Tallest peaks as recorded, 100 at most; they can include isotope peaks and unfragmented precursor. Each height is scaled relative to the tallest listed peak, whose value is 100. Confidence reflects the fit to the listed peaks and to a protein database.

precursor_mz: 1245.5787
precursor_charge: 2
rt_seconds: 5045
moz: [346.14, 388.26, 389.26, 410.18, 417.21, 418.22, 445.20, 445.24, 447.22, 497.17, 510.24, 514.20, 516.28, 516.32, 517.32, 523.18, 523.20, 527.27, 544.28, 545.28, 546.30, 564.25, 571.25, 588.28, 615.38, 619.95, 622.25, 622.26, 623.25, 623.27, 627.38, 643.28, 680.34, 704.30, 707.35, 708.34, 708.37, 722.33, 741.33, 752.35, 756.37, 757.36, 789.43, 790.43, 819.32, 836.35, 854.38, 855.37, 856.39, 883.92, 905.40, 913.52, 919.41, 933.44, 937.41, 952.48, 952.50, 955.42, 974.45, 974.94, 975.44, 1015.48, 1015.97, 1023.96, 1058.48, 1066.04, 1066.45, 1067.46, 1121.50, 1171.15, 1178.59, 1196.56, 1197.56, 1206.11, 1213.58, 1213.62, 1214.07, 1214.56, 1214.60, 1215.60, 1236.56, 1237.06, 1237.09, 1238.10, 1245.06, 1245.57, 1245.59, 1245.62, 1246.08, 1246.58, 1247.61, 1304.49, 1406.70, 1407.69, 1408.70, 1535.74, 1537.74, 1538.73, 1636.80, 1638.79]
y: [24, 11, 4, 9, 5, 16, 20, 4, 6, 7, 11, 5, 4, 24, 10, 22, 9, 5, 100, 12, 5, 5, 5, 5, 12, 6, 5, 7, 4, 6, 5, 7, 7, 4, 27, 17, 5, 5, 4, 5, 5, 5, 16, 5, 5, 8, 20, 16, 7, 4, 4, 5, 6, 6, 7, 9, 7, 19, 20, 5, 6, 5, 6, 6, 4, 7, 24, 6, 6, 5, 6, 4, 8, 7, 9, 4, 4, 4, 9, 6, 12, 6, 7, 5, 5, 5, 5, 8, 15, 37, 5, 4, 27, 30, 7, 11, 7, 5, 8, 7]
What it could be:
* [+27.9949]-GFEVVYMTEPIDEYC[+71.0371]VQQLK, likely
Measured neutral mass: 2489.143 Da
What each peak is: 388.26 y3, 389.26 y3 iso1, 516.32 y4, 517.32 y4 iso1, 615.38 y5, 789.43 y6, 790.43 y6 iso1, 854.38 b7, 855.37 b7 iso1, 937.41 b8-H2O, 952.50 y7, 955.42 b8, 1015.48 y16^2, 1066.45 b9-H2O, 1067.46 b9-H2O iso1, 1196.56 y9, 1236.56 p-H2O^2, 1237.06 p-H2O^2 iso1, 1237.09 p-NH3^2, 1406.70 y11, 1535.74 y12, 1636.80 y13

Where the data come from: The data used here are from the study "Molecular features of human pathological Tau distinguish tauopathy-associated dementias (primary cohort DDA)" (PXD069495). Organism(s): Homo sapiens. Experimental condition: material: cerebral cortex; clinical group: Alzheimer disease; extract: sarkosyl-insoluble fraction. The proteins were cleaved with trypsin. Instrument | timsTOF Pro.